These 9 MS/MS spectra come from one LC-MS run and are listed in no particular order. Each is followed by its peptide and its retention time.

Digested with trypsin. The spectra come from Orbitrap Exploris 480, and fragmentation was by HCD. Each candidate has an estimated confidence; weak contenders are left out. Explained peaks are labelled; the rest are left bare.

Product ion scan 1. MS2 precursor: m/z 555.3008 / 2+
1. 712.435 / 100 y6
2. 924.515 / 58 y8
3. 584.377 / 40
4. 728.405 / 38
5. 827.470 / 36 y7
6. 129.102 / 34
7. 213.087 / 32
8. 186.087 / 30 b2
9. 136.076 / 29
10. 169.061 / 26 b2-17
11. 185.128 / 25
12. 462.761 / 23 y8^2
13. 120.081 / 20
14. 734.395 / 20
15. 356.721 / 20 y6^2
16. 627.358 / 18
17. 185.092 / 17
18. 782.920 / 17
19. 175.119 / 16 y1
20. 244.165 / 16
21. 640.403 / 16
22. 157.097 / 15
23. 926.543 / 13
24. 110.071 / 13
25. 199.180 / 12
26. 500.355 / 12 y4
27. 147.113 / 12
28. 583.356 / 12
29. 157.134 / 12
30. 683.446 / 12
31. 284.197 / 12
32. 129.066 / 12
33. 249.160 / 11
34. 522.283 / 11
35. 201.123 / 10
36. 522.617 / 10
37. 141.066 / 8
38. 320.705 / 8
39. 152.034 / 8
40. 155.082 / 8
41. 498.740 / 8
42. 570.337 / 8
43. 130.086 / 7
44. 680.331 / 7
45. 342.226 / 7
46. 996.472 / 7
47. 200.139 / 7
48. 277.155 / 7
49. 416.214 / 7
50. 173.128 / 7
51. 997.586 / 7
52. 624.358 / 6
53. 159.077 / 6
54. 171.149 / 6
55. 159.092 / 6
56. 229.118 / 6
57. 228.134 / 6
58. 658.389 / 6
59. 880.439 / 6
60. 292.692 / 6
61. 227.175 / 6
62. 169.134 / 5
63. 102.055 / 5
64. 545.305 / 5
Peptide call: GQPDPDLVIR
Confidence: 99%
Recorded at 32.0 min

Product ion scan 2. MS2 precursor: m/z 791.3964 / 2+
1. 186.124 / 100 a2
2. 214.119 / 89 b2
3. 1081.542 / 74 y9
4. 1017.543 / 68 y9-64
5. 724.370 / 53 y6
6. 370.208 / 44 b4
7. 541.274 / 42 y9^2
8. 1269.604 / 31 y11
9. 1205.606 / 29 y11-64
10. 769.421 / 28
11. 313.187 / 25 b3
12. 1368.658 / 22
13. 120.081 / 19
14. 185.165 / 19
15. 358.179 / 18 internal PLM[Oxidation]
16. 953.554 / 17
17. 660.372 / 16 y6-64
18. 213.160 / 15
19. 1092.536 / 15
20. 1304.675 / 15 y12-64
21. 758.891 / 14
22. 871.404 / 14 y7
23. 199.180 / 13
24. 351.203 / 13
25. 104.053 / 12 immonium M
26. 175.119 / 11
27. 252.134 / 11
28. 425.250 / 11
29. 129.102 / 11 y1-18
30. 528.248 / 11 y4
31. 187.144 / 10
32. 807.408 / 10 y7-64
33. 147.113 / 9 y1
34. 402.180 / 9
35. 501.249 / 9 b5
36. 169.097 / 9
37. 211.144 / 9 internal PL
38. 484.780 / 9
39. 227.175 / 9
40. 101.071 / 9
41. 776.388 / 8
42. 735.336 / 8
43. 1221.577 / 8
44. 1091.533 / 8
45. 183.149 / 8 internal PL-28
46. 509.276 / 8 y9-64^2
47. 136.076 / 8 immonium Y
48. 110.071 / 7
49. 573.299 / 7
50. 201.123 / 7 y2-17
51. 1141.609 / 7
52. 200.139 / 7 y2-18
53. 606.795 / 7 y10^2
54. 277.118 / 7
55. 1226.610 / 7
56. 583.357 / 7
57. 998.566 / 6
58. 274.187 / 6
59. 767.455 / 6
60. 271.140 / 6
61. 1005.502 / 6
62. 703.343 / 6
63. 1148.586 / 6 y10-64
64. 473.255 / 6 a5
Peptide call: NVVGMPLM[Oxidation]PVYM[Oxidation]AK
Confidence: 99%
Recorded at 41.2 min

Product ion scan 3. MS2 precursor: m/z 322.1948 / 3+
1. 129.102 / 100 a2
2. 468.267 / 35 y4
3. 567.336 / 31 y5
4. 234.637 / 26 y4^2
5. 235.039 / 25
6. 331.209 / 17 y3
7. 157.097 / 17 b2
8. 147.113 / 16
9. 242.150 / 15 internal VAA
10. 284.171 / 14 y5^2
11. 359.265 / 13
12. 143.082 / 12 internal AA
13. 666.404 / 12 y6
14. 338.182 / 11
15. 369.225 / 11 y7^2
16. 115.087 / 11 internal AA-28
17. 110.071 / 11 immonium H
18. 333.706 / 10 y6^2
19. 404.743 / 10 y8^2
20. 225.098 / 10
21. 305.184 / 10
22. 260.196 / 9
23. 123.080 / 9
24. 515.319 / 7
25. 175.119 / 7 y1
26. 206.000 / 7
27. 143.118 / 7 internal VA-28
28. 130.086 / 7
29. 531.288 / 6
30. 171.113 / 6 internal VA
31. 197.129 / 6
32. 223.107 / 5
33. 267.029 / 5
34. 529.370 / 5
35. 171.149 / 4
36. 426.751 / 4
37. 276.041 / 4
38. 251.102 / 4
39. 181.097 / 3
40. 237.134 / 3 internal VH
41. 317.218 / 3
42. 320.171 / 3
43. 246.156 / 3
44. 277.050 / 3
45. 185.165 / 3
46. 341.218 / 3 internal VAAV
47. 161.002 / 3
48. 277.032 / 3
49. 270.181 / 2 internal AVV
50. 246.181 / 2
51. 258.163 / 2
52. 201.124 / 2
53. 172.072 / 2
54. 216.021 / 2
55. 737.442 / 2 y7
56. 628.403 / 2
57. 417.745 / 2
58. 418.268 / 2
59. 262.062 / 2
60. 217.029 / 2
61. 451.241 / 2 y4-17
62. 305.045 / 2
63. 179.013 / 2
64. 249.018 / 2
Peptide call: GVAAVVHGVR
Confidence: 99%
Recorded at 19.1 min

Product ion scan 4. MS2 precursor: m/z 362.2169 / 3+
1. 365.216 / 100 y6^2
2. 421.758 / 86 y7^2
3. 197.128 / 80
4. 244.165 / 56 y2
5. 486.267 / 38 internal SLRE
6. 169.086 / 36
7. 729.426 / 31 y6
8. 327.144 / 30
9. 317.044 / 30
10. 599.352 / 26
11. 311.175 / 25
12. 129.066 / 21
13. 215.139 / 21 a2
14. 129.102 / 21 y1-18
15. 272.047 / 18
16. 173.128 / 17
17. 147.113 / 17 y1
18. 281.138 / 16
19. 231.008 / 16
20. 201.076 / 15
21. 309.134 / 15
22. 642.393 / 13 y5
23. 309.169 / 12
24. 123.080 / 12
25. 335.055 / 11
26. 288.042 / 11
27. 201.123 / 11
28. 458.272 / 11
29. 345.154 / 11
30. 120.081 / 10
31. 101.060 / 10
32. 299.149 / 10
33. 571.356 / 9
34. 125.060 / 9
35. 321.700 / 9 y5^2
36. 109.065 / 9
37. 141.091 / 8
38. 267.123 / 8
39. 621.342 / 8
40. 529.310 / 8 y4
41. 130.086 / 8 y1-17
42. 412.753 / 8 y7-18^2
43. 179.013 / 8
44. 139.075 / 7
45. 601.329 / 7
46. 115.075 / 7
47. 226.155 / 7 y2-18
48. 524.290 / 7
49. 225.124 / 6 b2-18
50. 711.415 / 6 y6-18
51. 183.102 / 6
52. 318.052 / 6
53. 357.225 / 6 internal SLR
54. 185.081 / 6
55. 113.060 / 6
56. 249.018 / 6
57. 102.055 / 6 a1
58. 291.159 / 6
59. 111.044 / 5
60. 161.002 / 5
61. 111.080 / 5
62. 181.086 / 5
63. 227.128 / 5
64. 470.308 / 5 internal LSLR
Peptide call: EILSLREPK
Confidence: 99%
Recorded at 28.1 min

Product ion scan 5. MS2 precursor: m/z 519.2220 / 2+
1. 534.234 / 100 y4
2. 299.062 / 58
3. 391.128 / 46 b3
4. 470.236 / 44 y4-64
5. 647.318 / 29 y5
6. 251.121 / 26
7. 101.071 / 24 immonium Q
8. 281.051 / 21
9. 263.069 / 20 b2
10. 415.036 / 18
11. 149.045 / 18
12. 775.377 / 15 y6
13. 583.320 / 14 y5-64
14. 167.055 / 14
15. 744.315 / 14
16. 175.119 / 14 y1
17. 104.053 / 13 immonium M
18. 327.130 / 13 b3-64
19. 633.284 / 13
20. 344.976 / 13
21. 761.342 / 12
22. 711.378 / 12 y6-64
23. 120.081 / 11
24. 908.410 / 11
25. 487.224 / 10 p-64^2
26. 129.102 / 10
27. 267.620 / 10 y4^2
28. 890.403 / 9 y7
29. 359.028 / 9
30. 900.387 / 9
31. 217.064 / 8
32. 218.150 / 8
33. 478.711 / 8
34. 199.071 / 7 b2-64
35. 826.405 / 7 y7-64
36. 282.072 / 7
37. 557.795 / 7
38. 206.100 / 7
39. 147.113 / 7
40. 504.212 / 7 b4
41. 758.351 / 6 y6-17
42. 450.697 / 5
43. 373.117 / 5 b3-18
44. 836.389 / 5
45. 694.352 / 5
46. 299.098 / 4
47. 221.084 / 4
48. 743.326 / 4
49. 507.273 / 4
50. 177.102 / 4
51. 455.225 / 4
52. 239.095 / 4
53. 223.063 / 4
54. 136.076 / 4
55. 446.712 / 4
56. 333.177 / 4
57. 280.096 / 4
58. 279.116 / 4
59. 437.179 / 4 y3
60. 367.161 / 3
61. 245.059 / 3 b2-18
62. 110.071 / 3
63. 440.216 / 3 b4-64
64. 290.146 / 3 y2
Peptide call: M[Oxidation]DQLPM[Oxidation]DR
Confidence: 99%
Recorded at 13.9 min

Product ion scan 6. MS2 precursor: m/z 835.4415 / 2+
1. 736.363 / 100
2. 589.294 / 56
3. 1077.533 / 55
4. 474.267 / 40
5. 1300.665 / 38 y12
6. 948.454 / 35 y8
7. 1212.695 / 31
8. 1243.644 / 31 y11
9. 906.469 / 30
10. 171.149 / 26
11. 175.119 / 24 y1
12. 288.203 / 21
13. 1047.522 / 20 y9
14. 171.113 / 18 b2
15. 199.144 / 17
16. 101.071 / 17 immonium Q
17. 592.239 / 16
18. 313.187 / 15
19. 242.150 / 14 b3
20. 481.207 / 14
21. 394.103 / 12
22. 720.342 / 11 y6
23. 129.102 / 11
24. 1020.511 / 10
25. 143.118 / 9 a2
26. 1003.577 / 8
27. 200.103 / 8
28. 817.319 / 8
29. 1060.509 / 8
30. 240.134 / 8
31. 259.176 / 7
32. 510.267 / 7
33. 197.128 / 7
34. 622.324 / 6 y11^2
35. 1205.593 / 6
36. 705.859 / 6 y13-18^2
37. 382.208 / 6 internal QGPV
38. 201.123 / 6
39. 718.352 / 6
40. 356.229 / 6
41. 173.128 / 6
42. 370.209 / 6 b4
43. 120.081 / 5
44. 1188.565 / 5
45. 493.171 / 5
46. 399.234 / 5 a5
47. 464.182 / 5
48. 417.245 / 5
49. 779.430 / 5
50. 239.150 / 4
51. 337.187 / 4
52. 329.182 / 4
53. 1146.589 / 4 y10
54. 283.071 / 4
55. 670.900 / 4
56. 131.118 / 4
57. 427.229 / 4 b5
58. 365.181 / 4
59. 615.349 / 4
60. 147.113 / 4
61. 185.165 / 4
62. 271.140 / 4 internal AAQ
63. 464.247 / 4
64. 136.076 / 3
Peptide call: VAAQGPVVIDNSSAWR
Confidence: 90%
Recorded at 39.1 min

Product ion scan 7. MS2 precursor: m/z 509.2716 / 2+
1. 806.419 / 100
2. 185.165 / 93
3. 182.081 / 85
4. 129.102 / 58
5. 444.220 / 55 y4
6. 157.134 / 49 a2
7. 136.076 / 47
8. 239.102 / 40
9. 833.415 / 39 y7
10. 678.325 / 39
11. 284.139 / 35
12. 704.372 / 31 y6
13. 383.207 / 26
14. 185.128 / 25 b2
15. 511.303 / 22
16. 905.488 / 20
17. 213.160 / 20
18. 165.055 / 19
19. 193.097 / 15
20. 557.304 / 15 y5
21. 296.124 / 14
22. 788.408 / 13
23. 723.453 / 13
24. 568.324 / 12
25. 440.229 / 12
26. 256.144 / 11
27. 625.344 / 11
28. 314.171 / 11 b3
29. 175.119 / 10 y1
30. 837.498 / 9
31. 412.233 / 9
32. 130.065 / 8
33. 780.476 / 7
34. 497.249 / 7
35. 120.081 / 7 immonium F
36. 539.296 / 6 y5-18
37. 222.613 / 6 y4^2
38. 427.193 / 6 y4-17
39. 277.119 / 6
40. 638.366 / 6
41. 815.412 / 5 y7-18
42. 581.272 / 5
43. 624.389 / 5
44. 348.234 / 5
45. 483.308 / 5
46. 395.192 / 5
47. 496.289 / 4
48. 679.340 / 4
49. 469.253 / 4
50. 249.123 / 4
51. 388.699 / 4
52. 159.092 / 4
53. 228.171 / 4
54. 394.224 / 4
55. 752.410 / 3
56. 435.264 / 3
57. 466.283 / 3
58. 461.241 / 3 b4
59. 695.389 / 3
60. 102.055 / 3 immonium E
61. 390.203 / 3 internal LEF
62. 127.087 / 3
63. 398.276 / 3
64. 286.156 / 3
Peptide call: ALEFLPGDR
Confidence: 99%
Recorded at 39.3 min

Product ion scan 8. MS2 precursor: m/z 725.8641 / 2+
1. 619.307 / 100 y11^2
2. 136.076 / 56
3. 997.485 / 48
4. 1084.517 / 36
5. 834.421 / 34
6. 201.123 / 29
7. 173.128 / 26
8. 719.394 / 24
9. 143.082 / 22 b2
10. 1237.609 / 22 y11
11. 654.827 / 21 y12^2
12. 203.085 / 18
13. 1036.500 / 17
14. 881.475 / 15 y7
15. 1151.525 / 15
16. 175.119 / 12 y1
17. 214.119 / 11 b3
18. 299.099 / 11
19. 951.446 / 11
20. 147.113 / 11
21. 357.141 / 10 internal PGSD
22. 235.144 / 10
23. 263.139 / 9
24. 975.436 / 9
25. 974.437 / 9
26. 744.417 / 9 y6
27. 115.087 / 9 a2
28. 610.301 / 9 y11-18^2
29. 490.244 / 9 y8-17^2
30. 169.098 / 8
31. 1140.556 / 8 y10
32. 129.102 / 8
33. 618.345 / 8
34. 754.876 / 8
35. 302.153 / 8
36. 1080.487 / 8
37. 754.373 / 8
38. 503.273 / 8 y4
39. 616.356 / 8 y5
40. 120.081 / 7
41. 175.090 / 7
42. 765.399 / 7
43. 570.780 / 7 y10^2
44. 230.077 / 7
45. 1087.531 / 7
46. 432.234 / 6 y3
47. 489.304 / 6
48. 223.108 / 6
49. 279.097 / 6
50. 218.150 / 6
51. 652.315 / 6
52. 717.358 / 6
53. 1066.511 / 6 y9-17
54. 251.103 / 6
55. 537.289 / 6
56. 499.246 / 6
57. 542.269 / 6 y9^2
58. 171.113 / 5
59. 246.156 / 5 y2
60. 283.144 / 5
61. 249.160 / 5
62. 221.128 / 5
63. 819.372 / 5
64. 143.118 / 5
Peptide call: AAAPGSDHQLAWAR
Confidence: 99%
Probably co-isolated: MAVAESGM[Oxidation]GIVEDK, charge 2, m/z 726.84; its peaks: 147.11 is y1, 203.09 is b2, 302.15 is b3, 951.45 is y9, 1080.49 is y10, 1151.53 is y11
Recorded at 27.0 min

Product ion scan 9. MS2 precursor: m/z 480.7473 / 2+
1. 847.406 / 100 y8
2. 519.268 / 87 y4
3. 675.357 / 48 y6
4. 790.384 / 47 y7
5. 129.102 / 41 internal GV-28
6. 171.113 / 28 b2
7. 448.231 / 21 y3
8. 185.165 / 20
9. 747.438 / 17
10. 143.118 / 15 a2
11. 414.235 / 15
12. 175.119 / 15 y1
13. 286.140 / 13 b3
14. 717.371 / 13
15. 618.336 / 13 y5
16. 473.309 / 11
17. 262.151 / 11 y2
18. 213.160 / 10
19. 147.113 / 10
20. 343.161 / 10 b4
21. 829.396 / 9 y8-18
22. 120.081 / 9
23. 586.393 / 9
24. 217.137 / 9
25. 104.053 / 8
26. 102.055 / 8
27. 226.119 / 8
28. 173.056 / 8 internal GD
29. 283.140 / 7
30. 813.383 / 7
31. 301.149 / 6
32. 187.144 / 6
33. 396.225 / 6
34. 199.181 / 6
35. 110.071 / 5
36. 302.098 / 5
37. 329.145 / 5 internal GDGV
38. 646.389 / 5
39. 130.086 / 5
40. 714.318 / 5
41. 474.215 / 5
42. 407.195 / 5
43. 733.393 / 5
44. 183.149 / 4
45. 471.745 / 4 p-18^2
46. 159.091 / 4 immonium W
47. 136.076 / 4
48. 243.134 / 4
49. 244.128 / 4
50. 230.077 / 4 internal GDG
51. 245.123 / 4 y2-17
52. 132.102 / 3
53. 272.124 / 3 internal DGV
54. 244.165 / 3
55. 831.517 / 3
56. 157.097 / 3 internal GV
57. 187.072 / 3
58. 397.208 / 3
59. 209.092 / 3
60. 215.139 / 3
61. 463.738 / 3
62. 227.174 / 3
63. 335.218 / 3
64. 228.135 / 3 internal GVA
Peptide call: LGDGVAWSR
Confidence: 99%
Recorded at 28.0 min